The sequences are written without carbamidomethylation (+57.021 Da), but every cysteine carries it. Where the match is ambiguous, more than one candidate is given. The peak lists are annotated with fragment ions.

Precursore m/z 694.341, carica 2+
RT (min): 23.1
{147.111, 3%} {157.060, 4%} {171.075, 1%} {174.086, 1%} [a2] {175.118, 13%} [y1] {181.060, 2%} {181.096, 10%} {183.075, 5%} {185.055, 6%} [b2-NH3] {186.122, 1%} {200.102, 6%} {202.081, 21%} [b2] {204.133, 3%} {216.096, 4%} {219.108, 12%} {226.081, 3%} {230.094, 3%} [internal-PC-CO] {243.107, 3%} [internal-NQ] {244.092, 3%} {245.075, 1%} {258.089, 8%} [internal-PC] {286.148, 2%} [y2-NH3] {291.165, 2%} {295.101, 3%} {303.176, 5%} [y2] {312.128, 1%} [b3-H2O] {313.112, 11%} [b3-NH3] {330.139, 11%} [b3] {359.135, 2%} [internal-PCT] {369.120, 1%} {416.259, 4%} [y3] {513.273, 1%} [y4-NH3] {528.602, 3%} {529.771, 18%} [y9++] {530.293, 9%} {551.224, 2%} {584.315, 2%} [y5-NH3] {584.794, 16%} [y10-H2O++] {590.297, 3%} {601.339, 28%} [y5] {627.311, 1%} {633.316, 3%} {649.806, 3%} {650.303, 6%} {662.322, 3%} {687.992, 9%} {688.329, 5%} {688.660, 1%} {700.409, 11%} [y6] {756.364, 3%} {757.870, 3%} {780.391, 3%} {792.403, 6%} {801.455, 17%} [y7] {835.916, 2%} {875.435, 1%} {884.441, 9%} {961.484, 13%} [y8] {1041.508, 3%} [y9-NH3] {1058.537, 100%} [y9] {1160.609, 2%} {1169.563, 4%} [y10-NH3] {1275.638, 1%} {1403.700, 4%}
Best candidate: SNQPCTVANLQR (confidence 0.99)
Calculated mass: 1386.6674 Da
Matched intensity: 67%
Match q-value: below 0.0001
From protein: Transaldolase (PTTT1_LOCUS9817, A0A8J9SGQ8)

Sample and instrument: The sample comes from Phaeodactylum tricornutum. Cells grown in Mf medium, then 3 days iron-deficient ± 1 µM Ga(III)-DFCH; sonication with digitonin, acetone precipitation, trypsin digestion, ZipTip desalting; nanoLC C18 50 cm, 2 h gradient, Q Exactive Plus, HCD Top20 DDA. Recorded for this sample: material: cells. Proteins were cut into peptides with trypsin. For these measurements the instrument was Q Exactive Plus.